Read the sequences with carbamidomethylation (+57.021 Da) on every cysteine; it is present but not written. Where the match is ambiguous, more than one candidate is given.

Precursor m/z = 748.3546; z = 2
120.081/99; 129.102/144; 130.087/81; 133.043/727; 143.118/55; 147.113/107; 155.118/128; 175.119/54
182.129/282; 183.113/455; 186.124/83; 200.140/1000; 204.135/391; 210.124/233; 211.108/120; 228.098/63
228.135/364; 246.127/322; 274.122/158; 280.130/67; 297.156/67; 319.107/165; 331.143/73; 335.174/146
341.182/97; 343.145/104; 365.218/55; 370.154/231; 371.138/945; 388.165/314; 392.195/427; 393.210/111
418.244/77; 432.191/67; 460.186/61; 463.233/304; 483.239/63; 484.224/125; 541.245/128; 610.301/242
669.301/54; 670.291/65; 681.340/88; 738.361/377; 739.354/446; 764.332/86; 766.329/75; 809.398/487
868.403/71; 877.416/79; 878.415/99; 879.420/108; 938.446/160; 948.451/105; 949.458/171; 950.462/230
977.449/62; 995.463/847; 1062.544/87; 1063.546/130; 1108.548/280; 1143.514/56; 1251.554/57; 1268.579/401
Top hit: QVCLGEAGAFAGMGK, 0.99
Calculated monoisotopic mass: 1494.6959 Da
Intensity explained: 77%
Protein: 3-hydroxyisobutyrate dehydrogenase (Pden_4003, A1B975)
Position in protein: 74-88
Organism: Paracoccus denitrificans
Neutral mass: 1494.695 Da
Stretches of unproven order: Q1-V2
Peak identities: 120.081 = F immonium | 129.102 = y1-H2O | 130.087 = y1-NH3 | 133.043 = C(cam) immonium | 147.113 = y1 | 186.124 = y2-H2O | 200.140 = a2 | 204.135 = y2 | 210.124 = b2-H2O | 211.108 = b2-NH3 | 228.135 = b2 | 246.127 = internal-CL-CO | 274.122 = internal-CL | 331.143 = internal-CLG | 335.174 = y3 | 370.154 = b3-H2O | 371.138 = b3-NH3 | 388.165 = b3 | 392.195 = y4 | 460.186 = internal-CLGE | 463.233 = y5 | 483.239 = b4-H2O | 484.224 = b4-NH3 | 541.245 = b5-NH3 | 610.301 = y6 | 669.301 = b6-H2O | 670.291 = b6-NH3 | 681.340 = y7 | 738.361 = y8 | 739.354 = parent-H2O^2+ | 809.398 = y9 | 868.403 = b9-H2O | 938.446 = y10 | 977.449 = y11-H2O | 995.463 = y11 | 1108.548 = y12 | 1251.554 = y13-NH3 | 1268.579 = y13
Looks chimeric with: TGCLLALCADAATR (2+), giving 175.119 = y1 | 319.107 = b3 | 418.244 = y4 | 432.191 = b4 | 764.332 = y7 | 877.416 = y8 | 948.451 = y9

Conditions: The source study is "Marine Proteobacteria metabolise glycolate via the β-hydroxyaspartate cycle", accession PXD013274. organism=Paracoccus denitrificans PD1222. Digestion of the proteins employed trypsin. The mass spectrometer used for acquisition was Q Exactive.